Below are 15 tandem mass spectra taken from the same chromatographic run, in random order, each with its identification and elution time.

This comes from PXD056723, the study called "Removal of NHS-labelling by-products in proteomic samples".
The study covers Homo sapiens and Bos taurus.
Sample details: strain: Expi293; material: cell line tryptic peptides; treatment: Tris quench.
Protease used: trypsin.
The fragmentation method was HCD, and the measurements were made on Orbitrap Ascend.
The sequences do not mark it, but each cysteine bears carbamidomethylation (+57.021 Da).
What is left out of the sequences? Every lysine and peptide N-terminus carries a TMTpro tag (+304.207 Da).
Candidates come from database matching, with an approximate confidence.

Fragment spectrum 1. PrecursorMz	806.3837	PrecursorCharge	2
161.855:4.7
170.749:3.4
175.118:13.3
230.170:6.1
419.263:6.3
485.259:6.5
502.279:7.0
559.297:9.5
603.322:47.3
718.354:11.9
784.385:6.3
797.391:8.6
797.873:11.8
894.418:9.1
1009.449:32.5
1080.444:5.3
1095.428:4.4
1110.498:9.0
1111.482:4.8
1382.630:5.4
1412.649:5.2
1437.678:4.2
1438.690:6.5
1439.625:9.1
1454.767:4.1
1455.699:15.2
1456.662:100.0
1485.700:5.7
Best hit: NLCSDDTPMVR
Certainty: 99%
Fragment assignments: 175.12 (y1), 502.28 (y4), 603.32 (y5), 718.35 (y6), 1080.44 (y9), 419.26 (b1), 894.42 (b5), 1009.45 (b6), 1110.50 (b7), 1437.68 (b10), 485.26 (y4-NH3), 797.39 (precursor-H2O 2+), 797.87 (precursor-NH3 2+), 1438.69 (b10 isotope)
RT (min): 41.8

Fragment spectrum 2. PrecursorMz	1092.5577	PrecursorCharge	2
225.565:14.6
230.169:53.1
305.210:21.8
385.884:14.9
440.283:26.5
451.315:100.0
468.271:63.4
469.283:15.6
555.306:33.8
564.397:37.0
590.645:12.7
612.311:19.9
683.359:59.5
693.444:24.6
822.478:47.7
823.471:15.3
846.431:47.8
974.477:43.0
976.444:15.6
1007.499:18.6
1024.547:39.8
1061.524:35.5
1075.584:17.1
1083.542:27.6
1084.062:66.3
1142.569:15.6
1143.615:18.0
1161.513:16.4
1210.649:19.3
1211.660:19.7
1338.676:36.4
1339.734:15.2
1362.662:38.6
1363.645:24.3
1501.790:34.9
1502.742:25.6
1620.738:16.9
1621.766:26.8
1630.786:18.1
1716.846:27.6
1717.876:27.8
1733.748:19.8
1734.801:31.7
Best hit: YSGAYGASVSDEELK
Certainty: 99%
Fragment assignments: 451.32 (y1), 564.40 (y2), 693.44 (y3), 822.48 (y4), 1024.55 (y6), 1210.65 (y8), 1501.79 (y11), 1716.85 (y14), 468.27 (b1), 555.31 (b2), 683.36 (b4), 846.43 (b5), 974.48 (b7), 1061.52 (b8), 1362.66 (b11), 1620.74 (b13), 1142.57 (b9-H2O), 440.28 (a1), 1084.06 (precursor-NH3 2+), 305.21 (tag ion), 1211.66 (y8 isotope)
RT (min): 49.2

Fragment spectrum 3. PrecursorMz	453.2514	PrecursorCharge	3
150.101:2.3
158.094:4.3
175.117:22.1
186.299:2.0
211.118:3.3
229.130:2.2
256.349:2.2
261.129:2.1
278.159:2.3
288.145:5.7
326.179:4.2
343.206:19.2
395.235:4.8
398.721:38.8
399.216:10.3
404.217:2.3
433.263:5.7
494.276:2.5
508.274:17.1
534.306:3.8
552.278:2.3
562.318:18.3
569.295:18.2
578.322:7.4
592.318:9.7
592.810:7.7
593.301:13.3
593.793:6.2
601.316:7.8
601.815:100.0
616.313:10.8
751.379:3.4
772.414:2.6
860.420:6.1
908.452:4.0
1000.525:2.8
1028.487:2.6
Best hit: QEARPEPAR
Certainty: 99%
Fragment assignments: 175.12 (y1), 343.21 (y3), 569.30 (y5), 398.72 (y7 2+), 433.26 (b1), 562.32 (b2), 395.24 (b4 2+), 508.27 (b6 2+), 592.32 (b8 2+), 158.09 (y1-NH3), 229.13 (y2-NH3), 326.18 (y3-NH3), 552.28 (y5-NH3), 908.45 (y8-NH3), 616.31 (b3-NH3), 772.41 (b4-NH3)
RT (min): 22.6

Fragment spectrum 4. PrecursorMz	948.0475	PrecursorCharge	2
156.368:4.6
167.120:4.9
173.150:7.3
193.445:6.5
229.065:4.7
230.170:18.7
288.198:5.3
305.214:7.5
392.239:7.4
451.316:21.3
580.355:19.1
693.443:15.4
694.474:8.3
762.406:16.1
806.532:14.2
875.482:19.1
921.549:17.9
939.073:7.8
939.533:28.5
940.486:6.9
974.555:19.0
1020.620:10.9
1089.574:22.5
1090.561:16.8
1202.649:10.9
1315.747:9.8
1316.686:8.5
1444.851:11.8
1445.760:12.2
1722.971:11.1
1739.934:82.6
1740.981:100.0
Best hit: SNQQLVDIIEK
Certainty: 99%
Fragment assignments: 451.32 (y1), 580.36 (y2), 693.44 (y3), 806.53 (y4), 921.55 (y5), 1020.62 (y6), 392.24 (b1), 762.41 (b4), 875.48 (b5), 974.56 (b6), 1089.57 (b7), 1202.65 (b8), 1315.75 (b9), 939.53 (precursor-NH3 2+), 305.21 (tag ion)
RT (min): 63.5

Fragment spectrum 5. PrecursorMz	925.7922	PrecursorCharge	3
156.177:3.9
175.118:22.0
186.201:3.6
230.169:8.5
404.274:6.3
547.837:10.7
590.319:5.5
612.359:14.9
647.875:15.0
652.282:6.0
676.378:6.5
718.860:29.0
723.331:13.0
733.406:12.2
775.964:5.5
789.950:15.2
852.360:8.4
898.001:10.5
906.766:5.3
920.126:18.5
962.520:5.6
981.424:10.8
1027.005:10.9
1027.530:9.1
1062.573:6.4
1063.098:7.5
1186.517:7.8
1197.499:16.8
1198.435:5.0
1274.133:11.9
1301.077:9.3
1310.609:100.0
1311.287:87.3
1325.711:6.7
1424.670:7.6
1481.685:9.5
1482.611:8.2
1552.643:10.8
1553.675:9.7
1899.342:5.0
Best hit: VEKEEAGGGISEEEAAQYDR
Certainty: 99%
Fragment assignments: 175.12 (y1), 723.33 (y6), 981.42 (y8), 1197.50 (y10), 547.84 (b4 2+), 612.36 (b5 2+), 647.88 (b6 2+), 733.41 (b9 2+), 789.95 (b10 2+), 920.13 (precursor-NH3 3+)
RT (min): 40.7

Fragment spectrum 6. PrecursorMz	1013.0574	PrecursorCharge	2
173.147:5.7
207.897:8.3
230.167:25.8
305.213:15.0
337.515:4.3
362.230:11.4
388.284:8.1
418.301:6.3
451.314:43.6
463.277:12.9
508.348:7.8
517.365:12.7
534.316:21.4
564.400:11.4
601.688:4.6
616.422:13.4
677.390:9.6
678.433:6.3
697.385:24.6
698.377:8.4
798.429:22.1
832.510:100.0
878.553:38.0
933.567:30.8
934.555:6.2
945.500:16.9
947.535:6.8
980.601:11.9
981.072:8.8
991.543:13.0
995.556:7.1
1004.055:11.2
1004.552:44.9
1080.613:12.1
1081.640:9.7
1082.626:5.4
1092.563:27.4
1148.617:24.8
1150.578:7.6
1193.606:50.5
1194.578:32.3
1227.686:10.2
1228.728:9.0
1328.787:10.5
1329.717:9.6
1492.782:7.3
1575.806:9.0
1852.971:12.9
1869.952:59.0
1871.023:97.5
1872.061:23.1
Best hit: GTAYTFFTPGNLK
Certainty: 99%
Fragment assignments: 451.31 (y1), 564.40 (y2), 678.43 (y3), 832.51 (y5), 933.57 (y6), 1080.61 (y7), 1227.69 (y8), 362.23 (b1), 463.28 (b2), 534.32 (b3), 697.39 (b4), 798.43 (b5), 945.50 (b6), 1092.56 (b7), 1193.61 (b8), 1004.06 (precursor-H2O 2+), 1004.55 (precursor-NH3 2+), 305.21 (tag ion)
RT (min): 70.0

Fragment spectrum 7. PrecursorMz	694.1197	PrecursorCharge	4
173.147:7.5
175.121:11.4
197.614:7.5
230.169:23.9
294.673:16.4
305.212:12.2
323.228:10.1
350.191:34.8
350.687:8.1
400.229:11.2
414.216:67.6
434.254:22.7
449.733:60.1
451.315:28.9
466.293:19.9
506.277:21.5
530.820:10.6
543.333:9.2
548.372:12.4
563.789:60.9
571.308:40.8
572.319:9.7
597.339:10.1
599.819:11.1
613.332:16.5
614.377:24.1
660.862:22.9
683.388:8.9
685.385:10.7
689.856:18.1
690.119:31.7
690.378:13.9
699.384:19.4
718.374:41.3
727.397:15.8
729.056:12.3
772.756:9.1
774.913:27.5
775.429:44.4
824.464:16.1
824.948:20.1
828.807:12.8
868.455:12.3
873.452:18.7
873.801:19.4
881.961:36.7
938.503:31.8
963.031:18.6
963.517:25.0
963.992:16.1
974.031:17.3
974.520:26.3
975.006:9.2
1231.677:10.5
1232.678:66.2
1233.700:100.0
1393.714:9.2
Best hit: EHQQALDVLDMEEPINKR
Certainty: 99%
Fragment assignments: 175.12 (y1), 466.29 (y5 2+), 530.82 (y6 2+), 660.86 (y8 2+), 718.37 (y9 2+), 774.91 (y10 2+), 824.46 (y11 2+), 881.96 (y12 2+), 938.50 (y13 2+), 974.03 (y14 2+), 434.25 (b1), 571.31 (b2), 699.38 (b3), 350.19 (b3 2+), 414.22 (b4 2+), 449.73 (b5 2+), 506.28 (b6 2+), 563.79 (b7 2+), 613.33 (b8 2+), 873.45 (y12-NH3 2+), 689.86 (precursor-NH3 4+), 305.21 (tag ion)
RT (min): 55.6

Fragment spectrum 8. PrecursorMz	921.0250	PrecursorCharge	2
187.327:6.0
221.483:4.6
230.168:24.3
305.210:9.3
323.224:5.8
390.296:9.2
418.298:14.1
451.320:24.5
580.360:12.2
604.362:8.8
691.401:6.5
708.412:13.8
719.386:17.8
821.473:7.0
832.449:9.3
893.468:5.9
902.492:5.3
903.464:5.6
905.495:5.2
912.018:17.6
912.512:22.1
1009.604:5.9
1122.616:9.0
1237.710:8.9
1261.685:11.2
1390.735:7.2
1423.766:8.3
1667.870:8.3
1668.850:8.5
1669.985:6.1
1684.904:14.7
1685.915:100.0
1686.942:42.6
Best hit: LADDLSTLQEK
Certainty: 99%
Fragment assignments: 451.32 (y1), 580.36 (y2), 708.41 (y3), 1237.71 (y8), 1423.77 (y10), 418.30 (b1), 604.36 (b3), 719.39 (b4), 1261.69 (b9), 1390.74 (b10), 691.40 (y3-NH3), 390.30 (a1), 912.02 (precursor-H2O 2+), 912.51 (precursor-NH3 2+)
RT (min): 61.5

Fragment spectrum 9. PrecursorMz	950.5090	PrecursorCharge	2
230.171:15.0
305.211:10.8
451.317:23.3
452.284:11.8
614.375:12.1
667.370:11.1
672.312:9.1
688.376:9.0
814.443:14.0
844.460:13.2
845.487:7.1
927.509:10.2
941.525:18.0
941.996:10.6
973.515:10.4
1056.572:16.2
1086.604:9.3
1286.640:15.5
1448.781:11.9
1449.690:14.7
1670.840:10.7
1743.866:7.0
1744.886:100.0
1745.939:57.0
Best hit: FSQFLETEYK
Certainty: 99%
Fragment assignments: 451.32 (y1), 614.38 (y2), 844.46 (y4), 973.52 (y5), 1086.60 (y6), 1448.78 (y9), 452.28 (b1), 667.37 (b3), 814.44 (b4), 927.51 (b5), 1056.57 (b6), 1286.64 (b8), 941.53 (precursor-H2O 2+), 942.00 (precursor-NH3 2+), 305.21 (tag ion)
RT (min): 69.3

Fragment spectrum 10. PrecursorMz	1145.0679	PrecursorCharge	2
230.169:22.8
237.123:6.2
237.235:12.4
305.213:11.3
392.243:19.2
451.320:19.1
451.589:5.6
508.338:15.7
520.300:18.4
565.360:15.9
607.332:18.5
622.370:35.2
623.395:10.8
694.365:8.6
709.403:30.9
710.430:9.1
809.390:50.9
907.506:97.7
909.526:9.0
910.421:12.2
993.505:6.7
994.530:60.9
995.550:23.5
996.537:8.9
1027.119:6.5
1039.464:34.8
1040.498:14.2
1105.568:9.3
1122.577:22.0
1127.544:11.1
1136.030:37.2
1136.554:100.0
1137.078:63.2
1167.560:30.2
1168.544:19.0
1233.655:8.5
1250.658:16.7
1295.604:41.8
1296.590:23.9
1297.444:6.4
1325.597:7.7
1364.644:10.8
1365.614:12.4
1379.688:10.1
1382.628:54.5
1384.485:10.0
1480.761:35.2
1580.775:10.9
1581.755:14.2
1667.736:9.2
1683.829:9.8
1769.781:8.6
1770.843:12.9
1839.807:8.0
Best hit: SQSSDTEQQSPTSGGGK
Certainty: 99%
Fragment assignments: 451.32 (y1), 508.34 (y2), 565.36 (y3), 622.37 (y4), 709.40 (y5), 907.51 (y7), 994.53 (y8), 1122.58 (y9), 1250.66 (y10), 1379.69 (y11), 1480.76 (y12), 392.24 (b1), 520.30 (b2), 607.33 (b3), 694.37 (b4), 809.39 (b5), 910.42 (b6), 1039.46 (b7), 1167.56 (b8), 1295.60 (b9), 1382.63 (b10), 1667.74 (b13), 1105.57 (y9-NH3), 1233.66 (y10-NH3), 1364.64 (b10-H2O), 1365.61 (b10-NH3), 1136.55 (precursor-NH3 2+), 305.21 (tag ion)
RT (min): 26.9

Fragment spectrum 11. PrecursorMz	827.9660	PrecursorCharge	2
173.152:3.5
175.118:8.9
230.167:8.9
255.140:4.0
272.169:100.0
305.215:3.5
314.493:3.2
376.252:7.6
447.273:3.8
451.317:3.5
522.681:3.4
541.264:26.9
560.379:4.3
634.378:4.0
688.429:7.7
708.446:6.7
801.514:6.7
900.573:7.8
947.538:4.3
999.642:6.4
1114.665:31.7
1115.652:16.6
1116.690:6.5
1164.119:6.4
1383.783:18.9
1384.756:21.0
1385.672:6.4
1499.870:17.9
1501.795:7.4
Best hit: AALQLVVDPGDPR
Certainty: 99%
Fragment assignments: 175.12 (y1), 272.17 (y2), 541.26 (y5), 376.25 (b1), 560.38 (b3), 688.43 (b4), 801.51 (b5), 900.57 (b6), 999.64 (b7), 1114.67 (b8), 1383.78 (b11), 255.14 (y2-NH3), 305.22 (tag ion)
RT (min): 63.3

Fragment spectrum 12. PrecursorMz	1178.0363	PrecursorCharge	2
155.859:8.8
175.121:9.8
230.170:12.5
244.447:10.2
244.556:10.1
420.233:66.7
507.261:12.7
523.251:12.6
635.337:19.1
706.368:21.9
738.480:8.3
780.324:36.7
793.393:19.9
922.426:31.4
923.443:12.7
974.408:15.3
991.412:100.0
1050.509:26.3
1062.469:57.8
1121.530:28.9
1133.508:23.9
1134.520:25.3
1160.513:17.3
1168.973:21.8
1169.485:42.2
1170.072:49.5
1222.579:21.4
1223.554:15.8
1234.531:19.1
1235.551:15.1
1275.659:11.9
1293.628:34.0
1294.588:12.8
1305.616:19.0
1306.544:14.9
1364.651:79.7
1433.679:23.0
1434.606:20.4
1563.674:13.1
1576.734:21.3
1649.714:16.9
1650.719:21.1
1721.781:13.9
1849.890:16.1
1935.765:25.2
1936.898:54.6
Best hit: DSGAASEQATAAPNPCSSSSR
Certainty: 99%
Fragment assignments: 175.12 (y1), 523.25 (y5), 780.32 (y7), 991.41 (y9), 1062.47 (y10), 1133.51 (y11), 1234.53 (y12), 1649.71 (y16), 635.34 (b4), 706.37 (b5), 793.39 (b6), 922.43 (b7), 1050.51 (b8), 1121.53 (b9), 1222.58 (b10), 1293.63 (b11), 1364.65 (b12), 974.41 (y9-NH3), 1134.52 (y11 isotope), 1650.72 (y16 isotope)
RT (min): 28.1

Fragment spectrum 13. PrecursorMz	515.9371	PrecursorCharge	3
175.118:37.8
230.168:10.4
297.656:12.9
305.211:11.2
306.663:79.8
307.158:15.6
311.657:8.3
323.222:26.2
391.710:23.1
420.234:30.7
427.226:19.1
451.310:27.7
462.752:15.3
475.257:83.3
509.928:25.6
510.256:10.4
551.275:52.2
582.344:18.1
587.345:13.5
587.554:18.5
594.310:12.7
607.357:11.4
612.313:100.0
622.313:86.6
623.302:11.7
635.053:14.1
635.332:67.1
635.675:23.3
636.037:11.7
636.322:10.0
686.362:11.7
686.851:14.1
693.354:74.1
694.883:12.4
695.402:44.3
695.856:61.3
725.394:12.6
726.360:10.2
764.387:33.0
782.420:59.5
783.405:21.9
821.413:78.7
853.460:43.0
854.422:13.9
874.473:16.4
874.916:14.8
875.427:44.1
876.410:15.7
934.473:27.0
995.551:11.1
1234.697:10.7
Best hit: DMAAAGLHSNVR
Certainty: 99%
Fragment assignments: 175.12 (y1), 475.26 (y4), 612.31 (y5), 306.66 (y5 2+), 725.39 (y6), 782.42 (y7), 391.71 (y7 2+), 853.46 (y8), 427.23 (y8 2+), 462.75 (y9 2+), 995.55 (y10), 420.23 (b1), 551.28 (b2), 622.31 (b3), 693.35 (b4), 764.39 (b5), 821.41 (b6), 934.47 (b7), 686.36 (b11 2+), 594.31 (y5-H2O), 297.66 (y5-H2O 2+), 509.93 (precursor-H2O 3+), 510.26 (precursor-NH3 3+), 305.21 (tag ion)
RT (min): 34.8

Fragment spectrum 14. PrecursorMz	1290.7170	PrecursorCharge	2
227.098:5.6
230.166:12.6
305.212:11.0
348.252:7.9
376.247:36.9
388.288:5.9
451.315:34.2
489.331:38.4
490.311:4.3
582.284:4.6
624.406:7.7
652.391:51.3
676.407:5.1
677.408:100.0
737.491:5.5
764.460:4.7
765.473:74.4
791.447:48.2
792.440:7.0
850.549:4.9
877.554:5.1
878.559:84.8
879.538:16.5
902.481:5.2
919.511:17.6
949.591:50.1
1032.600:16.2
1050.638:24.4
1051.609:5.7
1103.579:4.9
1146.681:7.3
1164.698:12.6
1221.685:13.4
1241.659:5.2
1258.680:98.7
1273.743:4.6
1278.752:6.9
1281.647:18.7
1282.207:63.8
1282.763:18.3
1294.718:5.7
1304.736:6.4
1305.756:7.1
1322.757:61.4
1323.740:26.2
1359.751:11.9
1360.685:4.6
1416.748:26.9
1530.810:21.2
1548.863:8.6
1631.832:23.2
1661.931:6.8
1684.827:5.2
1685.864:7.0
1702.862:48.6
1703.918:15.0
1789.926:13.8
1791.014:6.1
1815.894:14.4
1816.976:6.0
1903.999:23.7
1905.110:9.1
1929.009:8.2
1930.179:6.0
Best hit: ALYLIATNGTPELQNPEK
Certainty: 99%
Fragment assignments: 451.32 (y1), 677.41 (y3), 791.45 (y4), 919.51 (y5), 1032.60 (y6), 1258.68 (y8), 1359.75 (y9), 1416.75 (y10), 1530.81 (y11), 1631.83 (y12), 1702.86 (y13), 1929.01 (y15), 376.25 (b1), 489.33 (b2), 652.39 (b3), 765.47 (b4), 878.56 (b5), 949.59 (b6), 1050.64 (b7), 1164.70 (b8), 1221.69 (b9), 1322.76 (b10), 1548.86 (b12), 1661.93 (b13), 1904.00 (b15), 902.48 (y5-NH3), 1241.66 (y8-NH3), 1685.86 (y13-NH3), 1146.68 (b8-H2O), 1304.74 (b10-H2O), 348.25 (a1), 624.41 (a3), 1282.21 (precursor-NH3 2+), 227.10 (internal PE), 582.28 (internal PELQN), 305.21 (tag ion)
RT (min): 72.2

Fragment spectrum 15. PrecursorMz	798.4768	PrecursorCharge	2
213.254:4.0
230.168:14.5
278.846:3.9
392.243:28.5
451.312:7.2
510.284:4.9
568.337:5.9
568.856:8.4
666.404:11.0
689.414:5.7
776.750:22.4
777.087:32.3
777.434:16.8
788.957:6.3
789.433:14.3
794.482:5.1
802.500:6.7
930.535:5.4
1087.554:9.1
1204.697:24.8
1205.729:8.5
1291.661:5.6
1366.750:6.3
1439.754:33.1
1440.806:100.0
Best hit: SPSLLQSGAK
Certainty: 99%
Fragment assignments: 451.31 (y1), 666.40 (y4), 794.48 (y5), 1204.70 (y9), 392.24 (b1), 689.41 (b4), 802.50 (b5), 930.54 (b6), 777.43 (y5-NH3)
RT (min): 47.3